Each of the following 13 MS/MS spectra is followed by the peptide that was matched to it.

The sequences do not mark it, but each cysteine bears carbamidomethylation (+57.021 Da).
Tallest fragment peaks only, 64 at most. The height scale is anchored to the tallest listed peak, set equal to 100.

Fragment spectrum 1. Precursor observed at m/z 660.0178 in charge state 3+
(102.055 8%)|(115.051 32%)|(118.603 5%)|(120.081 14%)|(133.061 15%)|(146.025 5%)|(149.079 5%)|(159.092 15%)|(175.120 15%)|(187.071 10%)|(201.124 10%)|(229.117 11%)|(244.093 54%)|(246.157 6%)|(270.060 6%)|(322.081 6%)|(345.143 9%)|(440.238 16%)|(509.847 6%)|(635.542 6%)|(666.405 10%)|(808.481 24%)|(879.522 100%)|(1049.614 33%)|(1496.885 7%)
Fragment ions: 175.120 is y1, 246.157 is y2, 440.238 is y4, 666.405 is y6, 808.481 is y8, 879.522 is y9, 1049.614 is y11, 115.051 is b2, 244.093 is b3, 187.071 is int(GE), 201.124 is int(EV-CO), 229.117 is int(EV), 345.143 is int(SAAD), 102.055 is immonium E
Top candidate: GGEVSAADLEGIAAALLGHAR
Confidence in the match: 0.90
Modified residues: none
Mass error: +1.8 ppm
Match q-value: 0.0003

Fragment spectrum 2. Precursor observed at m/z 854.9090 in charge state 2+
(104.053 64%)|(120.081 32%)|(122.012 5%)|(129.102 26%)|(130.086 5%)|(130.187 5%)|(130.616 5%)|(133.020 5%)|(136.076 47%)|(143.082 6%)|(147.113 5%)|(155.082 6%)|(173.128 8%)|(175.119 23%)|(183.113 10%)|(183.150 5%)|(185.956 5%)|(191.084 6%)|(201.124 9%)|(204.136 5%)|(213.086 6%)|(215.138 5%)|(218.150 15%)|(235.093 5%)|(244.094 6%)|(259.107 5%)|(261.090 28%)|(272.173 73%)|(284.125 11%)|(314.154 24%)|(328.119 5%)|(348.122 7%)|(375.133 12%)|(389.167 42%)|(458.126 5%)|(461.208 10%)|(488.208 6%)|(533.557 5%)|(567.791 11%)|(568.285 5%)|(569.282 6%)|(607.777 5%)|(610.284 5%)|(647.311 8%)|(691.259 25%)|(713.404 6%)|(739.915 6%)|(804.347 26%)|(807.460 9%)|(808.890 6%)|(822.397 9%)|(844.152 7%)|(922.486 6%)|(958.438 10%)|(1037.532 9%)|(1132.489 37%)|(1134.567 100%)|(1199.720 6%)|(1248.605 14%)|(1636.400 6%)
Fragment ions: 147.113 is y1, 218.150 is y2, 807.460 is y7, 922.486 is y8, 1037.532 is y9, 1134.567 is y10, 567.791 is y10^2, 1248.605 is y11, 201.124 is b2, 461.208 is b4, 129.102 is y1-H2O, 130.086 is y1-NH3, 183.113 is b2-H2O, 314.154 is b3-H2O, 173.128 is a2, 348.122 is int(SME), 375.133 is int(MEN), 691.259 is int(PDDAEY), 104.053 is immonium M, 136.076 is immonium Y
Top candidate: LSMENPDDAEYIIAK
Confidence in the match: 0.99
Modified residues: none
Mass error: +0.5 ppm
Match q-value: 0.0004

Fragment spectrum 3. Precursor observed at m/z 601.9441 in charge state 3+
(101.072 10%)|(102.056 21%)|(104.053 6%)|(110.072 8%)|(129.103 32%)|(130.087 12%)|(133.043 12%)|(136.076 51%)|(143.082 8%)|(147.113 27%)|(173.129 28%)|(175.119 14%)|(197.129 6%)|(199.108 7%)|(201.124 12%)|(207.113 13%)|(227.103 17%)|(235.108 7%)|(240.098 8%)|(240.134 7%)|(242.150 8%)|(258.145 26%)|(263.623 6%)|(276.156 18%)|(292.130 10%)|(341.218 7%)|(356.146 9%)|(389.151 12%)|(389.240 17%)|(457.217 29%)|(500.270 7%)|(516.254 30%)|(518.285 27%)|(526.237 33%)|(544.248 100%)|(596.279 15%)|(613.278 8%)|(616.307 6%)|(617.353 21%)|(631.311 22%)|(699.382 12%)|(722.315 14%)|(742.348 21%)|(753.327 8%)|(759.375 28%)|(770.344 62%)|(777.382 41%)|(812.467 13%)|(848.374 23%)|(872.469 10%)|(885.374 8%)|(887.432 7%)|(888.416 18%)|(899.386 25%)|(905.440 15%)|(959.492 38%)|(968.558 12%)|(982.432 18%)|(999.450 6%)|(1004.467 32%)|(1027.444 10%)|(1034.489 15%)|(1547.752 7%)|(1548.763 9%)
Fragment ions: 147.113 is y1, 276.156 is y2, 389.240 is y3, 518.285 is y4, 617.353 is y5, 777.382 is y6, 905.440 is y7, 1034.489 is y8, 457.217 is b4, 544.248 is b5, 770.344 is b7, 899.386 is b8, 1027.444 is b9, 129.103 is y1-H2O, 130.087 is y1-NH3, 258.145 is y2-H2O, 500.270 is y4-H2O, 759.375 is y6-H2O, 887.432 is y7-H2O, 888.416 is y7-NH3, 526.237 is b5-H2O, 263.623 is b5-H2O^2, 516.254 is a5, 742.348 is a7, 999.450 is a9, 199.108 is int(PE-CO), 227.103 is int(PE), 356.146 is int(PEE), 389.151 is int(CVE), 101.072 is immonium Q, 102.056 is immonium E, 133.043 is immonium C(cam)
Top candidate: RGENSPEEQCVEIEK
Confidence in the match: 0.99
Modified residues: only the fixed ones
Mass error: -0.0 ppm
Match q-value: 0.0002

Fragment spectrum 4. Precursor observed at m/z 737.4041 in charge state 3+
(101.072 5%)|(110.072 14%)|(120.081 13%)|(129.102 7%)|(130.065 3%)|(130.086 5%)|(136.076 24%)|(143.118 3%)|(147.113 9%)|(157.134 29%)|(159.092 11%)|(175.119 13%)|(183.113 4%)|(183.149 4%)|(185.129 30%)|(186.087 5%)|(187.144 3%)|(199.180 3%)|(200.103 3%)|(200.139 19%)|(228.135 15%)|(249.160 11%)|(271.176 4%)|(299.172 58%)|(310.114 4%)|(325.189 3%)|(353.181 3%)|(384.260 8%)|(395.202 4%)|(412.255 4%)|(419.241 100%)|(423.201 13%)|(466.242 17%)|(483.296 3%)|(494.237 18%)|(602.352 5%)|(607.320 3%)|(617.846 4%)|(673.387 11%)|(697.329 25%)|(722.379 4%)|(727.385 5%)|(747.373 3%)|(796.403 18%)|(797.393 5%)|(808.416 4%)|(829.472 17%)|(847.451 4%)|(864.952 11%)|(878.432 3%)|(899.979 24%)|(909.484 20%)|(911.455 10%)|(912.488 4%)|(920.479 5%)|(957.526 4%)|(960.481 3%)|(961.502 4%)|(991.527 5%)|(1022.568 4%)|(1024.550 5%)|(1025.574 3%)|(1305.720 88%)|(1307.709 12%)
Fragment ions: 175.119 is y1, 419.241 is y3, 697.329 is y5, 796.403 is y6, 909.484 is y7, 1022.568 is y8, 1305.720 is y11, 899.979 is y16^2, 185.129 is b2, 299.172 is b3, 412.255 is b4, 483.296 is b5, 157.134 is a2, 271.176 is a3, 384.260 is a4, 186.087 is int(AN), 200.139 is int(NL-CO), 228.135 is int(NL), 310.114 is int(DGH), 423.201 is int(IDGH), 110.072 is immonium H, 120.081 is immonium F, 136.076 is immonium Y
Top candidate: LANLAIDGHPSVLLVYDPFR
Confidence in the match: 0.99
Modified residues: none
Mass error: +0.4 ppm
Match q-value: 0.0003

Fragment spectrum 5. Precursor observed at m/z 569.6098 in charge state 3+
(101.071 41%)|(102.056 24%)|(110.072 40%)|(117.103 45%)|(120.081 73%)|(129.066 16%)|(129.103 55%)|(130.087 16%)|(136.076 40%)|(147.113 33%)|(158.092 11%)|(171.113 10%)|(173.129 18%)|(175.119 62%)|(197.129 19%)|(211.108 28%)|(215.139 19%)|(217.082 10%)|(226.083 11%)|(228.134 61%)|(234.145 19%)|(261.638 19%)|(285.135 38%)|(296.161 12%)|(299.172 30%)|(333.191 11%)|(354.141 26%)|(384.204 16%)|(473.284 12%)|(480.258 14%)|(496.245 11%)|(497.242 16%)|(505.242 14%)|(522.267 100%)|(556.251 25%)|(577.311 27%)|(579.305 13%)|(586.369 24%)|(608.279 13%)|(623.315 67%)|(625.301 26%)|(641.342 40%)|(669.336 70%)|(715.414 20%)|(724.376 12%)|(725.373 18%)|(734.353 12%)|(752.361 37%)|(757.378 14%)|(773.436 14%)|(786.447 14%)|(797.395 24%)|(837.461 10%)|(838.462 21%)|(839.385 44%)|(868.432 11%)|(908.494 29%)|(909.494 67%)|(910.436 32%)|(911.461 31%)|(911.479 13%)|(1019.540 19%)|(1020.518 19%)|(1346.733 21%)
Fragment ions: 175.119 is y1, 522.267 is y4, 261.638 is y4^2, 623.315 is y5, 752.361 is y6, 839.385 is y7, 285.135 is b2, 384.204 is b3, 556.251 is b5, 669.336 is b6, 797.395 is b7, 868.432 is b8, 158.092 is y1-NH3, 505.242 is y4-NH3, 734.353 is y6-H2O, 641.342 is a6, 171.113 is int(GL), 217.082 is int(SE), 299.172 is int(GLQ), 101.071 is immonium Q, 102.056 is immonium E, 110.072 is immonium H, 120.081 is immonium F, 136.076 is immonium Y
Top candidate: FHVDGLQASETPSYR
Confidence in the match: 0.99
Modified residues: none
Mass error: +0.9 ppm
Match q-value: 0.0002

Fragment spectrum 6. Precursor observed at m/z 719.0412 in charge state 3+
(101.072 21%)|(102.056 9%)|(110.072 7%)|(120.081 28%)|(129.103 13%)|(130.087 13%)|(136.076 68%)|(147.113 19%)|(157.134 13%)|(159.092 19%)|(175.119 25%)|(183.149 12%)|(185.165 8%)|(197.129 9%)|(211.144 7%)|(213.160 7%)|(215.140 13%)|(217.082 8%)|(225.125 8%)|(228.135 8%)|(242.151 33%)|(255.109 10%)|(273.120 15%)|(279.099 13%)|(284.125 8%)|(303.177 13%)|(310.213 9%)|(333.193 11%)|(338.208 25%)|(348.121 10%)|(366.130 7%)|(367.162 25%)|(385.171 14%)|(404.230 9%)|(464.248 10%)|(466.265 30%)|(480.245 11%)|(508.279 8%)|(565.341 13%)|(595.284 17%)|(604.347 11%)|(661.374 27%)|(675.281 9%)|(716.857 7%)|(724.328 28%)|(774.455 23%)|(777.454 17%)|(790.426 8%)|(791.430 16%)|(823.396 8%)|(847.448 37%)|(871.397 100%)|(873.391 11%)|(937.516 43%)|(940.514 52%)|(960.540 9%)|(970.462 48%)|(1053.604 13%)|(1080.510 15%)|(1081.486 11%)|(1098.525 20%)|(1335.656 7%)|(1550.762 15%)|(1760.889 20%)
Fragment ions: 147.113 is y1, 661.374 is y6, 774.455 is y7, 937.516 is y8, 273.120 is b3, 129.103 is y1-H2O, 130.087 is y1-NH3, 255.109 is b3-H2O, 101.072 is immonium Q, 120.081 is immonium F, 136.076 is immonium Y
Top candidate: GNTLFLTDDQIYLMNAVVK
Confidence in the match: 0.90
Modified residues: none
Mass error: -0.6 ppm
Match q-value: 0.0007

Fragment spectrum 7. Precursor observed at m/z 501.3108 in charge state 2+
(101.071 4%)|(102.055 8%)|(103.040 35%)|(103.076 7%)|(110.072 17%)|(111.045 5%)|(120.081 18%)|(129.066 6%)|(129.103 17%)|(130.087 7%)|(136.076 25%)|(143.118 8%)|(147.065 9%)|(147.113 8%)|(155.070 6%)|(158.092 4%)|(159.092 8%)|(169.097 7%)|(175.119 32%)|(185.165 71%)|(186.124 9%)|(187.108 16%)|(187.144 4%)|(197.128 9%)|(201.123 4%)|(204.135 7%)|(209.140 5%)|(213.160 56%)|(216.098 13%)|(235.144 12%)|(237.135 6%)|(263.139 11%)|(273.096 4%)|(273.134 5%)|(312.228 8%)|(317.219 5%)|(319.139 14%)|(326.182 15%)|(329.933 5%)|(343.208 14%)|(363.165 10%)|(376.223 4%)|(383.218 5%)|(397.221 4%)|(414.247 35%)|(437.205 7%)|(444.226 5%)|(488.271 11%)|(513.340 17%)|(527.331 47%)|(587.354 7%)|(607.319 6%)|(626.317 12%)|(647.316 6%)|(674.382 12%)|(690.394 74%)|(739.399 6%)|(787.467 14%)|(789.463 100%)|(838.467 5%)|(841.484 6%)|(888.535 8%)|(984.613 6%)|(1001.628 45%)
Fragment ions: 175.119 is y1, 343.208 is y3, 414.247 is y4, 527.331 is y5, 690.394 is y6, 789.463 is y7, 888.535 is y8, 213.160 is b2, 312.228 is b3, 158.092 is y1-NH3, 326.182 is y3-NH3, 397.221 is y4-NH3, 185.165 is a2, 169.097 is int(AP), 235.144 is int(VY-CO), 263.139 is int(VY), 376.223 is int(VYL), 136.076 is immonium Y
Top candidate: IVVYLAPAR
Confidence in the match: 0.99
Modified residues: none
Mass error: +0.1 ppm
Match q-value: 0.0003

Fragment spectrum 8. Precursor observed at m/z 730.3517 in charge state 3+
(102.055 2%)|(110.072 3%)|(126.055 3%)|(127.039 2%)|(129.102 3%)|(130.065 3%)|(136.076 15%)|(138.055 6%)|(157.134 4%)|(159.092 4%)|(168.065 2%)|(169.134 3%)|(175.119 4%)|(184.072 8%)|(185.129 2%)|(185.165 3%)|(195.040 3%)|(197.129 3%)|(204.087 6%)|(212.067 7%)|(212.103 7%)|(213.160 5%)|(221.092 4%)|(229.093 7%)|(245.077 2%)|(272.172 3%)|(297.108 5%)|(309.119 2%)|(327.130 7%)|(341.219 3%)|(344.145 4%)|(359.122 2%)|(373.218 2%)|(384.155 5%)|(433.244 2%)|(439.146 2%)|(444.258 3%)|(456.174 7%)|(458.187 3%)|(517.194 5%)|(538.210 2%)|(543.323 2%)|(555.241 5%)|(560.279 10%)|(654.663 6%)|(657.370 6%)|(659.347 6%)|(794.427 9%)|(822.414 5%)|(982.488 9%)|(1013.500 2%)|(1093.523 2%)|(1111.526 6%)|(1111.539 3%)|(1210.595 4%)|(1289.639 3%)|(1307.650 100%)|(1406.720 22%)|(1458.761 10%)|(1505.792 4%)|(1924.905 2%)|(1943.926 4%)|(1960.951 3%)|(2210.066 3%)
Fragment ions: 175.119 is y1, 272.172 is y2, 373.218 is y3, 444.258 is y4, 543.323 is y5, 657.370 is y6, 794.427 is y7, 982.488 is y9, 1111.526 is y10, 1210.595 is y11, 1307.650 is y12, 1406.720 is y13, 1505.792 is y14, 1960.951 is y18, 229.093 is b2, 1093.523 is y10-H2O, 1289.639 is y12-H2O, 1943.926 is y18-NH3, 212.067 is b2-NH3, 309.119 is b3-NH3, 169.134 is int(VP-CO), 197.129 is int(VP), 212.103 is int(NP), 245.077 is int(DE), 327.130 is int(PND), 344.145 is int(DEV), 359.122 is int(NDE), 456.174 is int(PNDE), 458.187 is int(NDEV), 555.241 is int(PNDEV), 102.055 is immonium E, 110.072 is immonium H
Top candidate: NNPNDEVVPVEGMHNVATPR
Confidence in the match: 0.99
Modified residues: none
Mass error: +0.1 ppm
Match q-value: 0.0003

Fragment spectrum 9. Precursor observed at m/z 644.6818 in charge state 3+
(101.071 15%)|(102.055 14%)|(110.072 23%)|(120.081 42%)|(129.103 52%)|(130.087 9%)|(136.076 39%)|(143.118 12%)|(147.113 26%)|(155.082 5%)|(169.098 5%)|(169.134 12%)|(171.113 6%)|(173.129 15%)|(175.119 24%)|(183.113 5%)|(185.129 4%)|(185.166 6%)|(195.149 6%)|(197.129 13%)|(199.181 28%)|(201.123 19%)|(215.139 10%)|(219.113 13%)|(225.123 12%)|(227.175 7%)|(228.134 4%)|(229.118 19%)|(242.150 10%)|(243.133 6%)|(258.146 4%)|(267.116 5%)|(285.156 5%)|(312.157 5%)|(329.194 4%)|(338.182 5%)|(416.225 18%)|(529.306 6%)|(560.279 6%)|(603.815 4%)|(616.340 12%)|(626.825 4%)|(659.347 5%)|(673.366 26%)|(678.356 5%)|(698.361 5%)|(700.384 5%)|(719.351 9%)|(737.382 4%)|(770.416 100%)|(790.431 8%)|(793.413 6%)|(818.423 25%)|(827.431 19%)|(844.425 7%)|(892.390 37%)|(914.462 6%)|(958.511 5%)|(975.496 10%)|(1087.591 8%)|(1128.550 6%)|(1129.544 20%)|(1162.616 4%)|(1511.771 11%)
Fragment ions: 175.119 is y1, 329.194 is y3, 416.225 is y4, 529.306 is y5, 616.340 is y6, 673.366 is y7, 770.416 is y8, 827.431 is y9, 914.462 is y10, 227.175 is b2, 1162.616 is b12, 626.825 is y14-NH3^2, 844.425 is y18-H2O^2, 1087.591 is b11-H2O, 793.413 is b17-H2O^2, 199.181 is a2, 228.134 is int(GLG), 242.150 is int(LGA), 258.146 is int(GSL), 102.055 is immonium E, 110.072 is immonium H
Top candidate: LLLEHGLGANSGPGSLSGPR
Confidence in the match: 0.99
Modified residues: none
Mass error: +0.6 ppm
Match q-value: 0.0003

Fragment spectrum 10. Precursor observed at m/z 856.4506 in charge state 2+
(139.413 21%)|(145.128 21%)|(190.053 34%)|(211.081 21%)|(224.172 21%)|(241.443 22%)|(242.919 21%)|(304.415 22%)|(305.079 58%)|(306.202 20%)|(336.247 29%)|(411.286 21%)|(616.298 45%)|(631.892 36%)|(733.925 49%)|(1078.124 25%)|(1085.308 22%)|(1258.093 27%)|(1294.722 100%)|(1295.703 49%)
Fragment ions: 616.298 is y6, 1294.722 is y12, 190.053 is b1, 305.079 is b2
Top candidate: [Acetyl]-M[Oxidation]DLPIELLLGSAPER
Confidence in the match: 0.90
Modified residues: acetylation on the N-terminus and oxidation on M1
Mass error: +0.2 ppm
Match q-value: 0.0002

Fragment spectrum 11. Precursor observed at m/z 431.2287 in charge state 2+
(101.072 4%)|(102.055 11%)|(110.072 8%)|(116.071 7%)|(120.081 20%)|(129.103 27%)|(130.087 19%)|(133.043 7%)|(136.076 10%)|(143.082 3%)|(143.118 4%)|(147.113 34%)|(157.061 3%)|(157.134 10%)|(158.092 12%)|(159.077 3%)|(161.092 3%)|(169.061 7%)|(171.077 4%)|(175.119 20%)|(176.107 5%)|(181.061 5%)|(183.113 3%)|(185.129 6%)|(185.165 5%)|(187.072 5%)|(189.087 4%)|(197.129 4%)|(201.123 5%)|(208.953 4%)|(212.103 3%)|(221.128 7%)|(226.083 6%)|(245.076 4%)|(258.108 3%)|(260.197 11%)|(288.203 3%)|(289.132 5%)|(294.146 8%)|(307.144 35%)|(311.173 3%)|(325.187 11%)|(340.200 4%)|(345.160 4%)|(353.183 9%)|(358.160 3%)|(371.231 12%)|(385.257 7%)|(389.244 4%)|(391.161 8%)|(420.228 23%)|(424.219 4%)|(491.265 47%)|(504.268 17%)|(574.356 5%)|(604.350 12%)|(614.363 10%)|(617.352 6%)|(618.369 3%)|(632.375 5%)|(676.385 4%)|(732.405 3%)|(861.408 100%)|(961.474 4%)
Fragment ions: 147.113 is y1, 307.144 is y2, 420.228 is y3, 491.265 is y4, 604.350 is y5, 732.405 is y7, 187.072 is b2, 258.108 is b3, 129.103 is y1-H2O, 130.087 is y1-NH3, 289.132 is y2-H2O, 169.061 is b2-H2O, 353.183 is b4-H2O, 424.219 is b5-H2O, 102.055 is a1, 159.077 is a2, 345.160 is int(ALC), 133.043 is immonium C(cam)
Top candidate: EGALALCK
Confidence in the match: 0.90
Also possible: EGAIALCK [0.10]
Mass alone cannot separate the I and L versions.
Modified residues: only the fixed ones
Mass error: +0.3 ppm
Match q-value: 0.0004

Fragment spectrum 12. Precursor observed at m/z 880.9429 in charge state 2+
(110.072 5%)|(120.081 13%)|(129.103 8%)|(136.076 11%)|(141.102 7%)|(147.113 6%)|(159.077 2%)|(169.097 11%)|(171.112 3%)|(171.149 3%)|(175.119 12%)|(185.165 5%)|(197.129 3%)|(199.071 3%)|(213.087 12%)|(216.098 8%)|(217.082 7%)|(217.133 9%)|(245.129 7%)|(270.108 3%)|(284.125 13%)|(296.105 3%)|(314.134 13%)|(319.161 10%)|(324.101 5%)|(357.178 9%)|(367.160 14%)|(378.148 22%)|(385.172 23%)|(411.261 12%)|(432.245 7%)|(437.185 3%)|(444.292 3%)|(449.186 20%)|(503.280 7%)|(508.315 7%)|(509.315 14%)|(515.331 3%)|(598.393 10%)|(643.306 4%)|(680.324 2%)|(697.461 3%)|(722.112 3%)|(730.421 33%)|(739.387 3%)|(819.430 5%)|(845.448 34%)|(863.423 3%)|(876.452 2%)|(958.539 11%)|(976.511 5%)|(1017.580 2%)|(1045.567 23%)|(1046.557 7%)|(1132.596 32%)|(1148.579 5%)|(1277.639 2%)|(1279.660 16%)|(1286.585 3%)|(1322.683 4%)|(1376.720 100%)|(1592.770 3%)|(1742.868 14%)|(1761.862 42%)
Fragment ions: 175.119 is y1, 444.292 is y4, 515.331 is y5, 730.421 is y8, 845.448 is y9, 958.539 is y10, 1045.567 is y11, 1132.596 is y12, 1279.660 is y13, 1376.720 is y14, 739.387 is y15^2, 169.097 is b2, 284.125 is b3, 385.172 is b4, 367.160 is b4-H2O, 141.102 is a2, 357.178 is a4, 159.077 is int(SA), 171.112 is int(GL), 199.071 is int(DT-H2O), 213.087 is int(PD), 216.098 is int(GSA), 217.082 is int(DT), 217.133 is int(PF-CO), 245.129 is int(PF), 314.134 is int(PDT), 120.081 is immonium F
Top candidate: APDTPFSSIDGSAAGLVR
Confidence in the match: 0.99
Modified residues: none
Mass error: -1.6 ppm
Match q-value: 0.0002

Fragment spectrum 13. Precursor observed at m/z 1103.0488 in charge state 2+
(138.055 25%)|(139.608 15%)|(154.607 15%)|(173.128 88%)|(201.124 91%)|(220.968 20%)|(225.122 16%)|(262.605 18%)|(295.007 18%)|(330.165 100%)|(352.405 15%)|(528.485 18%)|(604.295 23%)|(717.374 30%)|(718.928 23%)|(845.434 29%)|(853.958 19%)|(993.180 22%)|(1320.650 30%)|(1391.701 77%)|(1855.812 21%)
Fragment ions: 604.295 is y5, 717.374 is y6, 845.434 is y7, 1320.650 is y12, 1391.701 is y13, 201.124 is b2, 330.165 is b3, 173.128 is a2
Top candidate: TVELQNEASTTSVQLNDVEK
Confidence in the match: 0.90
Modified residues: none
Mass error: +1.0 ppm
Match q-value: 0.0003

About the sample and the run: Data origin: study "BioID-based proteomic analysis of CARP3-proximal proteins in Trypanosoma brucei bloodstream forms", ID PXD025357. Species sampled: Trypanosoma brucei. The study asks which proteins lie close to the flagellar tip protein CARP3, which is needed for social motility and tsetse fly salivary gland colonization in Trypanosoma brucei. Digestion of the proteins employed trypsin. MS used: Q Exactive. Fragments with a clear isotope pattern were recalculated as singly charged ions.